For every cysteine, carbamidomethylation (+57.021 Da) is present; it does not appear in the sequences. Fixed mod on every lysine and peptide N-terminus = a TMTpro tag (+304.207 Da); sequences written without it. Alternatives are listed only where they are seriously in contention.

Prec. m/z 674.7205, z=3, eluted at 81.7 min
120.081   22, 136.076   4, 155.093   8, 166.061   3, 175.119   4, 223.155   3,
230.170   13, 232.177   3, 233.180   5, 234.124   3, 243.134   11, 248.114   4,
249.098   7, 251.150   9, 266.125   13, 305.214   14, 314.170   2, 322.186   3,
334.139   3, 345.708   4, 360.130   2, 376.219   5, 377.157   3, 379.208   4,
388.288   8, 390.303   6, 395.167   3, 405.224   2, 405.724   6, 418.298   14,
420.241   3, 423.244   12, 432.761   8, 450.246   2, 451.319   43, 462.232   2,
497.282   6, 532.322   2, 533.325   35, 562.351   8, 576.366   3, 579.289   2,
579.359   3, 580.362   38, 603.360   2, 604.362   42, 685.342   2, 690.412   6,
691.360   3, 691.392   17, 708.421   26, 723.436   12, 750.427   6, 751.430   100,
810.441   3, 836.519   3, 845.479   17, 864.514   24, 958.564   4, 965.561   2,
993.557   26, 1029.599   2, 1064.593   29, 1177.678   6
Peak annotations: 120.08 (imm. F); 223.16 (int LH-CO); 243.13 (int IE); 251.15 (int LH); 266.13 (int HQ); 305.21 (tag ion); 314.17 (int IEA); 322.19 (int ALH); 334.14 (int DAF); 345.71 (y3-H2O 2+); 377.16 (int HQE-H2O); 379.21 (int LHQ); 390.30 (a1); 395.17 (int HQE); 418.30 (b1); 423.24 (y4 2+); 450.25 (int ALHQ); 451.32 (y1); 497.28 (y10 3+); 533.33 (b2); 562.35 (y2-H2O); 576.37 (a3); 580.36 (y2); 604.36 (b3); 690.41 (y3-H2O); 691.39 (y3-NH3); 708.42 (y3); 723.44 (a4); 751.43 (b4); 836.52 (a5); 845.48 (y4); 864.51 (b5); 958.56 (y5); 965.56 (a6); 993.56 (b6); 1029.60 (y6); 1064.59 (b7); 1177.68 (b8)
First choice: LDAFIEALHQEK, probability 99%
Modifications: only the fixed ones | Calculated monoisotopic mass: 2021.1443 Da | Precursor error: -2.3 ppm | Cleavages seen: 11 of 11 | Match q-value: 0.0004 | Protein: Dynamin-like GTPase OPA1, mitochondrial (Opa1, Q2TA68) | Species: Rattus norvegicus | Measured neutral mass: 2021.140 Da | Order not shown by the fragments: none

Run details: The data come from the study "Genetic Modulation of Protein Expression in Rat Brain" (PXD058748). Sample: Rattus norvegicus. Conditions of this sample: material: whole brain. Digestion was done with trypsin. MS/MS on Orbitrap Fusion, fragmentation by HCD.